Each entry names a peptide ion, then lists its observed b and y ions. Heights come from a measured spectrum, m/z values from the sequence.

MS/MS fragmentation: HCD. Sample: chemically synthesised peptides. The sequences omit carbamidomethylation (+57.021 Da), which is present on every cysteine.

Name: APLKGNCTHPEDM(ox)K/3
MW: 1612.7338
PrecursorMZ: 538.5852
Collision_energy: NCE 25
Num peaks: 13
169.097 68 b(2)
282.181 85 b(3)
294.148 434 y(2)
410.276 67 b(4)
490.243 194 b(9)^2
538.769 95 b(10)^2
602.740 229 y(10)^2
603.290 53 b(11)^2
635.271 196 y(5)
660.804 999 b(12)^2
666.787 153 y(11)^2
723.329 137 y(12)^2
734.321 67 b(13)^2

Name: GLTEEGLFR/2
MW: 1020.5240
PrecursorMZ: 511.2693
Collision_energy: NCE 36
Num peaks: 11
171.113 349 b(2)
175.119 288 y(1)
272.160 106 b(3)
322.187 194 y(2)
401.203 32 b(4)
435.271 61 y(3)
492.293 760 y(4)
530.246 15 b(5)
621.336 999 y(5)
750.378 593 y(6)
851.426 780 y(7)

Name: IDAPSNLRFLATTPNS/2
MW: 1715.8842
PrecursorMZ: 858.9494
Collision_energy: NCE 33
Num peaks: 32
106.050 2 y(1)
220.093 139 y(2)
229.118 147 b(2)
300.155 41 b(3)
317.146 999 y(3)
397.208 10 b(4)
418.193 141 y(4)
484.240 5 b(5)
507.772 9 b(9)^2
519.241 6 y(5)
564.314 16 b(10)^2
590.278 8 y(6)
598.283 8 b(6)
599.833 10 b(11)^2
700.880 4 b(13)^2
703.362 3 y(7)
709.375 8 y(13)^2
711.367 6 b(7)
850.430 4 y(8)
867.468 26 b(8)
1006.532 30 y(9)
1014.537 32 b(9)
1119.616 13 y(10)
1127.621 57 b(10)
1198.658 89 b(11)
1233.659 10 y(11)
1299.706 66 b(12)
1320.691 18 y(12)
1400.753 229 b(13)
1417.743 49 y(13)
1488.781 12 y(14)
1603.807 5 y(15)

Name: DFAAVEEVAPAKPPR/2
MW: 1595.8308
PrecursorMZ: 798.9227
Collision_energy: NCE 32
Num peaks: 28
175.119 86 y(1)
263.103 443 b(2)
272.172 36 y(2)
334.140 942 b(3)
368.727 13 y(7)^2
369.224 634 y(3)
405.177 713 b(4)
482.782 14 y(9)^2
497.319 48 y(4)
504.245 200 b(5)
547.304 84 y(10)^2
568.357 38 y(5)
596.838 114 y(11)^2
632.356 122 y(12)^2
633.288 116 b(6)
665.409 869 y(6)
667.875 92 y(13)^2
736.446 671 y(7)
741.409 28 y(14)^2
762.330 161 b(7)
835.515 439 y(8)
861.399 80 b(8)
932.436 35 b(9)
964.557 458 y(9)
1093.600 999 y(10)
1192.668 422 y(11)
1263.706 190 y(12)
1334.743 59 y(13)

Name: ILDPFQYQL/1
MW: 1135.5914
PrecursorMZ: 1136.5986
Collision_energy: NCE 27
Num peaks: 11
260.160 119 y(2)
342.202 89 b(3)
423.224 84 y(3)
439.255 77 b(4)
551.282 183 y(4)
586.324 133 b(5)
714.382 799 b(6)
795.404 999 y(6)
877.445 858 b(7)
910.430 150 y(7)
1005.504 420 b(8)

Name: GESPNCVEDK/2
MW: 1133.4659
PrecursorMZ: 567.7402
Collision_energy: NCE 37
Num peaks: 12
147.113 332 y(1)
187.071 999 b(2)
262.140 359 y(2)
274.103 145 b(3)
391.182 196 y(3)
431.192 913 y(7)^2
474.708 116 y(8)^2
490.251 279 y(4)
650.281 443 y(5)
764.324 598 y(6)
861.377 649 y(7)
948.409 366 y(8)

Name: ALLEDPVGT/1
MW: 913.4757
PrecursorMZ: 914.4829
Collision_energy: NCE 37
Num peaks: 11
120.066 27 y(1)
177.087 55 y(2)
185.128 999 b(2)
276.155 106 y(3)
298.213 294 b(3)
373.208 700 y(4)
427.255 85 b(4)
488.235 54 y(5)
542.282 54 b(5)
639.335 19 b(6)
738.403 9 b(7)

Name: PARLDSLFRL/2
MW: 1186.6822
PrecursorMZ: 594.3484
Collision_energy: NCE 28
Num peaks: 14
132.102 114 y(1)
169.097 45 b(2)
325.198 128 b(3)
377.216 41 b(7)^2
510.303 71 y(8)^2
528.801 710 b(9)^2
545.822 61 y(9)^2
553.309 999 b(5)
635.388 971 y(5)
750.414 136 y(6)
753.425 186 b(7)
863.499 196 y(7)
900.494 162 b(8)
1056.595 93 b(9)

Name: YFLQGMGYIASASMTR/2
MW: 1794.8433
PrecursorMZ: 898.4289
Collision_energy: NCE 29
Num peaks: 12
311.139 646 b(2)
424.223 98 b(3)
494.239 122 y(4)
652.308 251 y(6)
723.345 429 y(7)
836.429 463 y(8)
999.493 126 y(9)
1056.514 778 y(10)
1187.555 267 y(11)
1244.576 999 y(12)
1372.635 475 y(13)
1485.719 95 y(14)

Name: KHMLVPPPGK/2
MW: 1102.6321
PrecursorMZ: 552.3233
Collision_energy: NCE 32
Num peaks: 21
147.113 75 y(1)
204.134 27 y(2)
248.150 20 y(5)^2
266.161 145 b(2)
301.187 247 y(3)
353.707 98 b(6)^2
397.202 55 b(3)
398.240 251 y(4)
402.233 58 b(7)^2
479.271 26 b(9)^2
488.276 537 y(9)^2
495.293 999 y(5)
510.286 47 b(4)
594.361 76 y(6)
609.354 229 b(5)
706.407 56 b(6)
707.445 82 y(7)
803.460 39 b(7)
838.486 199 y(8)
957.534 10 b(9)
975.544 41 y(9)

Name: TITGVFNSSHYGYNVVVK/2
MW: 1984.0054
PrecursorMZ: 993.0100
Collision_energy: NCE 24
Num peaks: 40
147.113 67 y(1)
215.139 73 b(2)
246.181 221 y(2)
316.187 35 b(3)
345.250 154 y(3)
373.208 61 b(4)
444.318 28 y(4)
472.277 83 b(5)
558.361 29 y(5)
619.345 42 b(6)
683.841 25 y(12)^2
714.333 116 b(13)^2
721.424 25 y(6)
733.388 21 b(7)
757.375 253 y(13)^2
771.355 210 b(14)^2
778.446 145 y(7)
806.910 107 y(14)^2
820.889 403 b(15)^2
835.420 212 y(15)^2
870.423 156 b(16)^2
885.944 999 y(16)^2
919.957 96 b(17)^2
941.509 151 y(8)
942.486 23 y(17)^2
1044.511 58 b(10)
1078.568 134 y(9)
1165.600 123 y(10)
1207.574 139 b(11)
1252.632 156 y(11)
1264.596 40 b(12)
1366.675 217 y(12)
1427.659 67 b(13)
1513.743 352 y(13)
1541.702 54 b(14)
1640.770 102 b(15)
1669.833 50 y(15)
1739.839 181 b(16)
1770.881 65 y(16)
1838.907 89 b(17)

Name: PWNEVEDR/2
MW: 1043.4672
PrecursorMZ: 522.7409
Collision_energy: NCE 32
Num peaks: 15
175.119 169 y(1)
284.139 281 b(2)
290.146 121 y(2)
381.175 4 y(6)^2
398.182 67 b(3)
419.188 74 y(3)
474.215 17 y(7)^2
518.257 169 y(4)
527.225 48 b(4)
626.293 10 b(5)
647.299 169 y(5)
755.336 8 b(6)
761.342 999 y(6)
870.363 6 b(7)
947.422 574 y(7)

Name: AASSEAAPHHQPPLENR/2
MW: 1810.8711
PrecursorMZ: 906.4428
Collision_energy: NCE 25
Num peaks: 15
289.162 114 y(2)
517.225 89 b(6)
588.262 98 b(7)
612.815 259 y(10)^2
648.334 135 y(11)^2
683.852 93 y(12)^2
725.394 999 y(6)
822.374 209 b(9)
853.453 130 y(7)
959.433 174 b(10)
990.512 125 y(8)
1087.492 774 b(11)
1224.623 434 y(10)
1366.698 87 y(12)
1523.724 88 b(15)